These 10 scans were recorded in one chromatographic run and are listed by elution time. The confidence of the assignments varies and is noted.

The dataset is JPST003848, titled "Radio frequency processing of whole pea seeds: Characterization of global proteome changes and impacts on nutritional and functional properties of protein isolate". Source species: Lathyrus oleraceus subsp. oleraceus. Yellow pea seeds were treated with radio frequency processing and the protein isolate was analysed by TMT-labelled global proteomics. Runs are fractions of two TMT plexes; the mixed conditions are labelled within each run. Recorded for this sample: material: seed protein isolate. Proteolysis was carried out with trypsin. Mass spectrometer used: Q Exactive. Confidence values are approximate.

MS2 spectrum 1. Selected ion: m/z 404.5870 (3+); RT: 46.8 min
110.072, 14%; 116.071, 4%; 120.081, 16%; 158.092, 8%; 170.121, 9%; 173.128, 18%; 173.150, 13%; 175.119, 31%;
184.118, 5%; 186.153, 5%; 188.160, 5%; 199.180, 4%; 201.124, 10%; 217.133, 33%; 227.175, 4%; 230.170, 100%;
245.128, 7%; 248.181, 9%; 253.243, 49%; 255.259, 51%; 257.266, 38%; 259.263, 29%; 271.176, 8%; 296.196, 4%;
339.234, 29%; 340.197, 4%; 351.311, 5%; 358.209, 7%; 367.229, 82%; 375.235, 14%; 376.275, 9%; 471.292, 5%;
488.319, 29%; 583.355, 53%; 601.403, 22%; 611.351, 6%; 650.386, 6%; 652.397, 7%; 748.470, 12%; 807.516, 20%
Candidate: (tmt)-HPFILSIR
Posterior probability: 99%
Chemical formula: C55[13C]4H95N14[15N]O12; Cleavages seen: 6 of 7; Neutral mass: 1210.739 Da; Order taken from the database: S6-I7
Ions assigned:
| m/z | ion |
|---|---|
| 230.170 | cleaved tag |
| 367.229 | b1 |
| 583.355 | a3 |
| 217.133 | int PF-28 |
| 175.119 | y1 |
| 339.234 | a1 |
| 488.319 | y4 |
| 601.403 | y5 |
| 173.128 | int LS-28 |
| 120.081 | imm F |
| 110.072 | imm H |
| 375.235 | y3 |
| 748.470 | y6 |
| 201.124 | int LS |
| 271.176 | y2-17 |
| 158.092 | y1-17 |
| 245.128 | int PF |
| 358.209 | y3-17 |
| 611.351 | b3 |
| 471.292 | y4-17 |
| 184.118 | b1(2+) |
| 199.180 | int IL-28 |
| 227.175 | int IL |

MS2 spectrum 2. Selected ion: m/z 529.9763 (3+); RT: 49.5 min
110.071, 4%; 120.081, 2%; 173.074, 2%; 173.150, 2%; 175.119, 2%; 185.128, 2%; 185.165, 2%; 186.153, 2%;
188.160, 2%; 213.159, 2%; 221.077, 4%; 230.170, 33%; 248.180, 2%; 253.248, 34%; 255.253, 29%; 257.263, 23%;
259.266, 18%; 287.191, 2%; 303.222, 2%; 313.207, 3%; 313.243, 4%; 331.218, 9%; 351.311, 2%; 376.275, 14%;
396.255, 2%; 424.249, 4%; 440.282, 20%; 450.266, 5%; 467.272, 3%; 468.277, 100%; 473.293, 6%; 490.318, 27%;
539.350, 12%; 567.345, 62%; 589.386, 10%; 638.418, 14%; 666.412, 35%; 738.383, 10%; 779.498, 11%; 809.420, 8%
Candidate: [+229.1629]-THVVLAC[+45.9877]VNK[+229.1629]
Posterior probability: 90%
From protein: Proteasome subunit alpha type-6 (KIW84_060180, A0A9D4W288); Neutral mass: 1586.907 Da
Ions assigned:
| m/z | ion |
|---|---|
| 468.277 | b2 |
| 567.345 | b3 |
| 666.412 | b4 |
| 230.170 | cleaved tag |
| 490.318 | y2 |
| 440.282 | a2 |
| 376.275 | y1 |
| 638.418 | a4 |
| 539.350 | a3 |
| 779.498 | b5 |
| 738.383 | y4 |
| 589.386 | y3 |
| 331.218 | b1 |
| 809.420 | y5 |
| 473.293 | y2-17 |
| 450.266 | b2-18 |
| 110.071 | imm H |
| 185.128 | int LA |
| 303.222 | a1 |
| 185.165 | int VL-28 |
| 213.159 | int VL |

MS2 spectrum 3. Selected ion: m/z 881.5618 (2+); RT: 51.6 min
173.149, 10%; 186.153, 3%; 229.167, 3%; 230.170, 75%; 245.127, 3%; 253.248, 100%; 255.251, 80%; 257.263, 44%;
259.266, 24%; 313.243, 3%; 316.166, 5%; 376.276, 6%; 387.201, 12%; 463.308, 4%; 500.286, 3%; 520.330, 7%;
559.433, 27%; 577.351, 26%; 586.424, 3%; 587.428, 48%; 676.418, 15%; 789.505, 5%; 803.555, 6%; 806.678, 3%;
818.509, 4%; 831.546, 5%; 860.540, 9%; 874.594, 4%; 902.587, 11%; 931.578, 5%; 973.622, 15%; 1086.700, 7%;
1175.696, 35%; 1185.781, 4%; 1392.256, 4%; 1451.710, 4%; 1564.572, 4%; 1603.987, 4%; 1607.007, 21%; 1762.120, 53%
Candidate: (tmt)-K(tmt)PFAAIVGGSK(tmt)
Posterior probability: 99%
Chemical formula: C74[13C]12H143N16[15N]3O19; Cleavages seen: 9 of 10; From protein: Phosphoglycerate kinase (KIW84_010284, A0A9D5BBA5); Neutral mass: 1761.109 Da; Order taken from the database: P2-F3
Ions assigned:
| m/z | ion |
|---|---|
| 230.170 | cleaved tag |
| 1762.120 | prec |
| 587.428 | b1 |
| 1175.696 | y10 |
| 559.433 | a1 |
| 577.351 | y4 |
| 973.622 | b5 |
| 676.418 | y5 |
| 387.201 | int PFAA |
| 902.587 | b4 |
| 860.540 | y7 |
| 1086.700 | b6 |
| 520.330 | y3 |
| 376.276 | y1 |
| 803.555 | a3 |
| 316.166 | int PFA |
| 831.546 | b3 |
| 789.505 | y6 |
| 931.578 | y8 |
| 463.308 | y2 |
| 1185.781 | b7 |
| 874.594 | a4 |
| 500.286 | int PFAAI |

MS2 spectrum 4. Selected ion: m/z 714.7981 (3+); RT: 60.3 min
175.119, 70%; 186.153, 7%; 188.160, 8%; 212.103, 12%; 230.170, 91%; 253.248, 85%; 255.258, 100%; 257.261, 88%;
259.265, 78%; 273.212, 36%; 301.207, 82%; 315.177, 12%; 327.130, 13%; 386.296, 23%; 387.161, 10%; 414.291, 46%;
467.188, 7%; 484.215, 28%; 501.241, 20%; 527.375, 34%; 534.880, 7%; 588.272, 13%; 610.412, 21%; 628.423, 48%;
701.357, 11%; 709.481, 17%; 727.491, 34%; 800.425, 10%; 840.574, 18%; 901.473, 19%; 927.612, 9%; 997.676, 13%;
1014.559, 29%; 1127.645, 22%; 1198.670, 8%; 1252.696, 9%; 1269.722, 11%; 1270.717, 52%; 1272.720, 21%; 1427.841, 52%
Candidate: (tmt)-VIK(tmt)PTVLIGSSGVGK(tmt)
Posterior probability: 60%
Neutral mass: 2141.372 Da
Ions assigned:
| m/z | ion |
|---|---|
| 230.170 | cleaved tag |
| 997.676 | b5 |
Likely co-fragmented peptide: (tmt)-AILTVLSPNDR, charge 2, m/z 714.42; its peaks: y1 175.119, b2 414.291, y4 501.241, b3 527.375, y5 588.272, b4 628.423, y6 701.357, b5 727.491, y7 800.425, b6 840.574, y8 901.473, b7 927.612, y9 1014.559, y10 1127.645

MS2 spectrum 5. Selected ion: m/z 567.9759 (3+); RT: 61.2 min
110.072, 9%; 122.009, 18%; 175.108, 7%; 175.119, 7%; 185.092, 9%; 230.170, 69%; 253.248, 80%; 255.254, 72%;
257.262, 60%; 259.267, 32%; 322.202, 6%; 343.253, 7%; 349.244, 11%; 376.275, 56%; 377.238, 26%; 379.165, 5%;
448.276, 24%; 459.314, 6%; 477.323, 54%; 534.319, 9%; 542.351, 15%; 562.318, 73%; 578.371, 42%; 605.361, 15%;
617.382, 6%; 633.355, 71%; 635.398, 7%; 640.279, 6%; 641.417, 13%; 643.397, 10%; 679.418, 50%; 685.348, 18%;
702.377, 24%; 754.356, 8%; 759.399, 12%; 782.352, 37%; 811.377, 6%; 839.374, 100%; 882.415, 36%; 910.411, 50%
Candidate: [+229.1629]-FANAC[+45.9877]GAITTTK[+229.1629]
Posterior probability: 90%
From protein: fructokinase (KIW84_057973, A0A9D4X4P7); Neutral mass: 1700.906 Da
Ions assigned:
| m/z | ion |
|---|---|
| 839.374 | b6 |
| 562.318 | b3 |
| 633.355 | b4 |
| 230.170 | cleaved tag |
| 376.275 | y1 |
| 477.323 | y2 |
| 679.418 | y4 |
| 910.411 | b7 |
| 578.371 | y3 |
| 782.352 | b5 |
| 882.415 | a7 |
| 377.238 | b1 |
| 448.276 | b2 |
| 605.361 | a4 |
| 349.244 | a1 |
| 534.319 | a3 |
| 754.356 | a5 |
| 459.314 | y2-18 |
| 811.377 | a6 |

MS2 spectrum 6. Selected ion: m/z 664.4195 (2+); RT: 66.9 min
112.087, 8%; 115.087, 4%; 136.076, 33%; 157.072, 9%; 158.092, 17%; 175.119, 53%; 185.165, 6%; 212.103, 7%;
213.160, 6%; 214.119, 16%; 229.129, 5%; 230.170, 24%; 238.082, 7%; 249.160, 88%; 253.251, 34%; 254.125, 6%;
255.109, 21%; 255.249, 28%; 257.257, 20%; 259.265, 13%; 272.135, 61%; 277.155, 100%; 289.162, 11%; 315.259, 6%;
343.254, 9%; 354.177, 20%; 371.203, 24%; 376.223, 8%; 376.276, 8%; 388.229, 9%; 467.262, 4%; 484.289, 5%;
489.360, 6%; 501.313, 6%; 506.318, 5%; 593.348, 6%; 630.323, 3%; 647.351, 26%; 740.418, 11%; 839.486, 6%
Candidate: (tmt)-LYSFVIK(tmt)
Posterior probability: 90%
Chemical formula: C60[13C]8H108N10[15N]2O14; Cleavages seen: 6 of 6; From protein: CCHC-type domain-containing protein (KIW84_063955, A0A9D4WBE7); Neutral mass: 1326.824 Da; Order taken from the database: none
Ions assigned:
| m/z | ion |
|---|---|
| 136.076 | imm Y |
| 230.170 | cleaved tag |
| 740.418 | b4 |
| 343.254 | b1 |
| 376.276 | y1 |
| 593.348 | b3 |
| 489.360 | y2 |
| 315.259 | a1 |
| 839.486 | b5 |
| 484.289 | y6-18(2+) |
| 506.318 | b2 |

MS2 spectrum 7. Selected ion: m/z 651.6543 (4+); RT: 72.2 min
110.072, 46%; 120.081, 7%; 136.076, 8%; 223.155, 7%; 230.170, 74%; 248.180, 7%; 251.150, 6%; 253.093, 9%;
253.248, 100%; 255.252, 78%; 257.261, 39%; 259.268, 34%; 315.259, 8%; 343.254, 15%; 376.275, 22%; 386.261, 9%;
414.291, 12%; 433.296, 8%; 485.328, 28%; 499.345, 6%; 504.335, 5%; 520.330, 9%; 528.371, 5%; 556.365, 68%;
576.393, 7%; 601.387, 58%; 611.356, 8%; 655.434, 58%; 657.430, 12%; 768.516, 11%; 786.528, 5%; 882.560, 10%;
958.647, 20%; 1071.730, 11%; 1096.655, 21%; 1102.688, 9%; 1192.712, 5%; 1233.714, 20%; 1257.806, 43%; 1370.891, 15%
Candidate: (tmt)-LAAAVLGGVDHIWIK(tmt)PGAK(tmt)
Posterior probability: 99%
Chemical formula: C114[13C]12H206N27[15N]3O28; Cleavages seen: 15 of 18; From protein: Mediator of RNA polymerase II transcription subunit 36a (KIW84_066277, A0A9D4WHB5); Neutral mass: 2602.588 Da; Order taken from the database: V9-D10, G17-A18
Ions assigned:
| m/z | ion |
|---|---|
| 230.170 | cleaved tag |
| 556.365 | b4 |
| 655.434 | b5 |
| 601.387 | y4 |
| 110.072 | imm H |
| 1257.806 | y7 |
| 485.328 | b3 |
| 376.275 | y1 |
| 1096.655 | b10 |
| 958.647 | y5 |
| 1233.714 | b11 |
| 1370.891 | y8 |
| 343.254 | b1 |
| 657.430 | int WIK(tmt) |
| 414.291 | b2 |
| 768.516 | b6 |
| 1071.730 | y6 |
| 882.560 | b8 |
| 253.093 | int DH |
| 315.259 | a1 |
| 223.155 | int HI-28 |
| 251.150 | int HI |
| 504.335 | y3 |
| 528.371 | a4 |

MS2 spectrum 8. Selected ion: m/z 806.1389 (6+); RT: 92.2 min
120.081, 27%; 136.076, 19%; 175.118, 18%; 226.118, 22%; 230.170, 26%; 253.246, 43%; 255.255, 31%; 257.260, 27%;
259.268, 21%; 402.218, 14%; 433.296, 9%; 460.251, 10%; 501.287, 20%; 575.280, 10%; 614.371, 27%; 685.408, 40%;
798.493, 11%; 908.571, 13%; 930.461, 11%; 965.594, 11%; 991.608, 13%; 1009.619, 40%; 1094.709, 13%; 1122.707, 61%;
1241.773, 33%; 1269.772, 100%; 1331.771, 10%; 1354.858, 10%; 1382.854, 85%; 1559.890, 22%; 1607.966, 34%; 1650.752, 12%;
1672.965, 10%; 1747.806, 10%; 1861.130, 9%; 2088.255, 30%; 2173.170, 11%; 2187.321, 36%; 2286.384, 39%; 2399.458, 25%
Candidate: (tmt)-SK(tmt)PHTLFLPQYTDADFILVVLNGK(tmt)ATLTVLK(tmt)SNDR
Posterior probability: 90%
Chemical formula: C211[13C]16H368N50[15N]4O60; Cleavages seen: 13 of 34; From protein: Vicilin 47k (vc-2, D3VNE2); Neutral mass: 4830.790 Da; Order taken from the database: S1-H4, P9-Q10, Y11-D15, F16-I17, L21-N22, G23-D34
Ions assigned:
| m/z | ion |
|---|---|
| 1269.772 | b7 |
| 1382.854 | b8 |
| 1122.707 | b6 |
| 1009.619 | b5 |
| 2286.384 | y17 |
| 2187.321 | y16 |
| 1607.966 | b10 |
| 1241.773 | a7 |
| 2088.255 | y15 |
| 120.081 | imm F |
| 230.170 | cleaved tag |
| 2399.458 | y18 |
| 226.118 | int PQ |
| 136.076 | imm Y |
| 175.118 | y1 |
| 991.608 | b5-18 |
| 908.571 | b4 |
| 1094.709 | a6 |
| 2173.170 | b15 |
| 1354.858 | a8 |
| 1861.130 | y13 |

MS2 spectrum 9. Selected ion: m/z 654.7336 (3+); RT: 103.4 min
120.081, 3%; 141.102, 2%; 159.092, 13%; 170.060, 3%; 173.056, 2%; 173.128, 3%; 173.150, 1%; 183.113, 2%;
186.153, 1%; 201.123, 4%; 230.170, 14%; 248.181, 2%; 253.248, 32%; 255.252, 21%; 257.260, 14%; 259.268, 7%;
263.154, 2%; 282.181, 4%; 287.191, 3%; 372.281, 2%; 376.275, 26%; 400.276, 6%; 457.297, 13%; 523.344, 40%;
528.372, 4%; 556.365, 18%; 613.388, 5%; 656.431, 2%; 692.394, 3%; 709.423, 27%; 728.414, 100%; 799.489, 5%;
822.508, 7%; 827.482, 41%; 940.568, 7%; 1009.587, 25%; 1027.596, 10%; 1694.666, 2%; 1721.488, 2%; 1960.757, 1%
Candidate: (tmt)-GLGVGDVISLLWFK(tmt)
Posterior probability: 99%
Chemical formula: C89[13C]8H154N18[15N]2O22; Cleavages seen: 13 of 13; From protein: ATP citrate synthase (KIW84_014433, A0A9D5BMQ5); Neutral mass: 1961.179 Da; Order taken from the database: none
Ions assigned:
| m/z | ion |
|---|---|
| 728.414 | b6 |
| 827.482 | b7 |
| 523.344 | y2 |
| 709.423 | y3 |
| 376.275 | y1 |
| 1009.587 | b9-18 |
| 556.365 | b4 |
| 230.170 | cleaved tag |
| 159.092 | imm W |
| 457.297 | b3 |
| 1027.596 | b9 |
| 822.508 | y4 |
| 940.568 | b8 |
| 400.276 | b2 |
| 613.388 | b5 |
| 799.489 | a7 |
| 201.123 | int IS |
| 528.372 | a4 |
| 287.191 | b1 |
| 692.394 | y3-17 |
| 120.081 | imm F |
| 173.128 | int IS-28 |
| 173.056 | int GD |
| 372.281 | a2 |
| 183.113 | int IS-18 |

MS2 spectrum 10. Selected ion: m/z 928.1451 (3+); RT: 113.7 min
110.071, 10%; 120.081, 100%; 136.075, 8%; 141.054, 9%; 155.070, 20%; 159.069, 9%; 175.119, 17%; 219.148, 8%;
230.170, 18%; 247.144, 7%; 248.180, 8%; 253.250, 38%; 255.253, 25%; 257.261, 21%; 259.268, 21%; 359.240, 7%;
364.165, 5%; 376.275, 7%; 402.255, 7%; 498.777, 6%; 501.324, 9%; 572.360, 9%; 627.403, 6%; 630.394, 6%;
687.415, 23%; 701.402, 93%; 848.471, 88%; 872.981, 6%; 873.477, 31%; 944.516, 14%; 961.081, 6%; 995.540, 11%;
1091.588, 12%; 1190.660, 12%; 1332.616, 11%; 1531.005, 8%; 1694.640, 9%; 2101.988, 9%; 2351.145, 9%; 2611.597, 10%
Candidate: [+229.1629]-ATVAEFFSTC[+45.9877]IFVFAGEGSALALR
Posterior probability: 90%
From protein: Probable aquaporin TIP-type (KIW84_061473, A0A9D4W353); Neutral mass: 2781.413 Da
Ions assigned:
| m/z | ion |
|---|---|
| 120.081 | imm F |
| 701.402 | b5 |
| 848.471 | b6 |
| 873.477 | y9 |
| 687.415 | y7 |
| 230.170 | cleaved tag |
| 175.119 | y1 |
| 944.516 | y10 |
| 1190.660 | y12 |
| 1091.588 | y11 |
| 1332.616 | b10 |
| 995.540 | b7 |
| 572.360 | b4 |
| 501.324 | b3 |
| 219.148 | int FV-28 |
| 402.255 | b2 |
| 247.144 | int FV |
| 359.240 | y3 |
| 630.394 | y6 |